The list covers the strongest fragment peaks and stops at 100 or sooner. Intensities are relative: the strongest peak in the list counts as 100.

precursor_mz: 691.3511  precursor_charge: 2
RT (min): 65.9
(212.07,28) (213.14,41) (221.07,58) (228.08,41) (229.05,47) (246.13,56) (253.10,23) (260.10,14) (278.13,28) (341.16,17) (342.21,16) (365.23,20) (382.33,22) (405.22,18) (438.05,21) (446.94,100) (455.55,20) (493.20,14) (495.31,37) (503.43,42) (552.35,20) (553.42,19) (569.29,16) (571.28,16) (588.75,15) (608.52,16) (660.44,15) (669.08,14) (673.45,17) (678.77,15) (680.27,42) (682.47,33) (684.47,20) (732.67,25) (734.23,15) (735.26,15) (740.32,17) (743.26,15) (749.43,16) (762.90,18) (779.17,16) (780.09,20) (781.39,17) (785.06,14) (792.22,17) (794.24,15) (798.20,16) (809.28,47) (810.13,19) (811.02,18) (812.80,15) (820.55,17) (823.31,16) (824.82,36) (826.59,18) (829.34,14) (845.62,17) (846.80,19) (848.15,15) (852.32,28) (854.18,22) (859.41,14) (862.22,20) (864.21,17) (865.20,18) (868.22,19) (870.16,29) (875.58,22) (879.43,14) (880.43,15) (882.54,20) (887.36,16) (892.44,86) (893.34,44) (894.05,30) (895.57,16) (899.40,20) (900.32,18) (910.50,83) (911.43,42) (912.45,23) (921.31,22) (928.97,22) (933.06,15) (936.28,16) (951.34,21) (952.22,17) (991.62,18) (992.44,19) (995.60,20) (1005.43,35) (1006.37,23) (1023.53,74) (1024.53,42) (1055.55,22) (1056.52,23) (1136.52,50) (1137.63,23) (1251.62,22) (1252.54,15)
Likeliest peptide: HDELGQETLLNL
Confidence: 99%
Modifications: none | Calculated mass: 1380.6885 Da | Matched intensity: 29% | Backbone bonds with an ion: 8 of 11 | Neutral mass: 1380.688 Da | Peptide ends: one end was not made by the enzyme | Residues whose order the peaks leave open: H1-D2, E3-L4, N11-L12
Peak labels: 228.08 y(2)-H2O; 246.13 y(2); 253.10 b(2); 341.16 y(3)-H2O; 495.31 b(4); 552.35 b(5); 680.27 b(6); 682.47 precursor-H2O 2+; 809.28 b(7); 810.13 b(7) M+1; 887.36 y(8); 910.50 b(8); 911.43 b(8) M+1; 1005.43 b(9)-H2O; 1006.37 b(9)-H2O M+1; 1023.53 b(9); 1024.53 b(9) M+1; 1136.52 b(10); 1137.63 b(10) M+1

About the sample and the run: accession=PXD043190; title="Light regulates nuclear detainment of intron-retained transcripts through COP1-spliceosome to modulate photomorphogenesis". The sample was sourced from Arabidopsis thaliana. The enzyme used for digestion was trypsin. Which instrument and fragmentation? Orbitrap Fusion and HCD. Fragments were measured at unit resolution, so match them within 0.5 m/z.